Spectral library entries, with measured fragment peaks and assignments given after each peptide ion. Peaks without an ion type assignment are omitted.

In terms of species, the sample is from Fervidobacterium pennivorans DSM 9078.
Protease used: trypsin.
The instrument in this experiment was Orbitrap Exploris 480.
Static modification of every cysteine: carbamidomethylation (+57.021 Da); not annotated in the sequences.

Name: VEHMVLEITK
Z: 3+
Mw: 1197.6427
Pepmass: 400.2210
peaks:
  129.102: 100  # y1-H2O
  130.086: 38  # y1-NH3
  147.113: 71  # y1
  201.124: 91  # a2
  229.118: 30  # b2
  230.150: 16  # y2-H2O
  248.160: 83  # y2
  342.202: 20  # internal VLE
  361.245: 31  # y3
  366.177: 81  # b3
  380.139: 10  # internal EHM-H2O
  398.149: 17  # internal EHM
  469.222: 18  # a4
  472.276: 22  # y4-H2O
  490.287: 36  # y4
  497.217: 53  # b4
  568.293: 11  # a5
  596.285: 39  # b5
  603.372: 27  # y5
  702.439: 12  # y6
  833.482: 19  # y7
Confidence in the match: 0.99

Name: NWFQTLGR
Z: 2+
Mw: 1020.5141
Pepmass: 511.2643
peaks:
  120.081: 100  # Imm-F
  159.092: 16  # Imm-W
  175.119: 10  # y1
  215.114: 4  # y2-NH3
  232.140: 9  # y2
  273.135: 33  # a2
  284.104: 5  # b2-NH3
  301.130: 9  # b2
  446.272: 9  # y4
  448.201: 4  # b3
  556.321: 4  # y5-H2O
  557.305: 4  # y5-NH3
  574.331: 20  # y5
  721.399: 54  # y6
Confidence in the match: 0.99

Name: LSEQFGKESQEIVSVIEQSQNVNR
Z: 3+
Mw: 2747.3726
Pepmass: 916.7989
peaks:
  120.081: 12  # Imm-F
  173.129: 12  # a2
  175.119: 19  # y1
  185.164: 9  # internal IV-CO
  187.108: 13  # internal VS
  201.124: 19  # b2
  213.160: 8  # internal IV
  215.139: 8  # internal EI-CO
  216.097: 8  # internal SQ
  217.082: 10  # internal SE
  240.099: 8  # internal EQ-H2O
  243.133: 13  # internal EI
  258.110: 11  # internal EQ
  289.162: 32  # y2
  312.156: 8  # b3-H2O
  345.140: 12  # internal SEQ
  388.233: 11  # y3
  458.226: 17  # b4
  502.274: 24  # y4
  605.293: 10  # b5
  623.290: 8  # b11-H2O++
  623.786: 10  # b11-NH3++
  630.334: 20  # y5
  632.296: 54  # b11++
  688.840: 17  # b12++
  717.363: 53  # y6
  772.885: 22  # b14-H2O++
  781.888: 8  # b14++
  790.412: 7  # b7
  828.393: 11  # y7-NH3
  845.422: 59  # y7
  919.449: 17  # b8
  956.459: 8  # y8-H2O
  957.446: 18  # y8-NH3
  974.466: 95  # y8
  1006.482: 7  # b9
  1070.531: 16  # y9-NH3
  1087.549: 100  # y9
  1134.542: 12  # b10
  1186.618: 25  # y10
  1256.619: 10  # y11-NH3
  1263.586: 45  # b11
  1273.649: 61  # y11
  1372.718: 21  # y12
  1376.680: 15  # b12
  1475.734: 9  # b13
  1476.742: 10  # b13 isotope
Confidence in the match: 0.99

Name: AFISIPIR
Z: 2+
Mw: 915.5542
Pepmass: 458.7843
peaks:
  120.081: 92  # Imm-F
  158.092: 2  # y1-NH3
  173.128: 3  # internal IS-CO
  175.119: 24  # y1
  183.149: 7  # internal IP-CO
  191.118: 93  # a2
  201.124: 9  # internal IS
  211.145: 3  # internal IP
  219.113: 45  # b2
  233.165: 11  # internal FI-CO
  261.159: 2  # internal FI
  288.202: 2  # y2
  367.246: 2  # y3-H2O
  368.229: 25  # y3-NH3
  385.256: 39  # y3
  401.217: 3  # b4-H2O
  419.226: 2  # b4
  498.339: 17  # y4
  585.371: 100  # y5
  680.448: 2  # y6-H2O
  698.455: 76  # y6
  845.517: 3  # y7
Confidence in the match: 0.99

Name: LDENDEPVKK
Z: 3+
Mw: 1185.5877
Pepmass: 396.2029
peaks:
  129.102: 100  # y1-H2O
  130.086: 28  # y1-NH3
  147.113: 42  # y1
  201.124: 20  # a2
  229.119: 24  # b2
  236.170: 10  # y4++
  257.198: 9  # y2-H2O
  275.208: 38  # y2
  291.684: 11  # y5-H2O++
  325.223: 17  # internal PVK
  341.109: 11  # internal DEN-H2O
  359.120: 14  # internal DEN
  374.277: 10  # y3
  415.229: 5  # y7++
  470.742: 10  # y8-H2O++
  471.328: 65  # y4
  474.146: 9  # internal DEND
  537.255: 8  # y9++
  582.357: 14  # y5-H2O
  600.370: 8  # y5
  715.398: 20  # y6
  812.411: 13  # y7-NH3
  829.437: 31  # y7
Confidence in the match: 0.99

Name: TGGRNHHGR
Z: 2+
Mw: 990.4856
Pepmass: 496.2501
peaks:
  157.108: 13  # y1-H2O
  175.119: 41  # y1
  232.139: 27  # y2
  369.200: 13  # y3
  372.195: 22  # b4
  487.247: 25  # parent-H2O++
  487.743: 100  # parent-NH3++
  506.253: 15  # y4
  606.269: 16  # b6-NH3
  620.308: 27  # y5
  623.303: 24  # b6
Confidence in the match: 0.99